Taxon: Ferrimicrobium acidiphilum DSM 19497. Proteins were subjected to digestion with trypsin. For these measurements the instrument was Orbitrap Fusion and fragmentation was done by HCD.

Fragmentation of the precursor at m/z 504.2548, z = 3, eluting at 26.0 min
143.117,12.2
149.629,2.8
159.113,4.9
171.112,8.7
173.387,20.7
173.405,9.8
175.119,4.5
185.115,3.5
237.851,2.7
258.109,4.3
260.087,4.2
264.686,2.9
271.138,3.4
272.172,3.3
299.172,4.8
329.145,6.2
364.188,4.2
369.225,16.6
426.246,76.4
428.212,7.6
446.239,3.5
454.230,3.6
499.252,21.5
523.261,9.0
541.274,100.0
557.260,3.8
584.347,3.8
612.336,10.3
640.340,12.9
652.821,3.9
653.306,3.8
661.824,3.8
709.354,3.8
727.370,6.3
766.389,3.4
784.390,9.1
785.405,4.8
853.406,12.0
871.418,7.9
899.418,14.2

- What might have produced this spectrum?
  AVQEAIDGSVDGPPR, probability 99%

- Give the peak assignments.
  143.12 is a2, 171.11 is b2, 175.12 is y1, 185.12 is y3^2, 258.11 is internal QE, 260.09 is internal DGS, 271.14 is y5^2, 272.17 is y2, 299.17 is b3, 329.15 is internal QEA, 364.19 is y7^2, 369.23 is y3, 426.25 is y4, 428.21 is b4, 499.25 is b5, 523.26 is y5-18, 541.27 is y5, 612.34 is b6, 640.34 is y6, 661.82 is y13-18^2, 709.35 is b7-18, 727.37 is b7, 766.39 is y8-18, 784.39 is b8, 853.41 is b9-18, 871.42 is b9, 899.42 is y9

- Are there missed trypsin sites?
  Count: 0.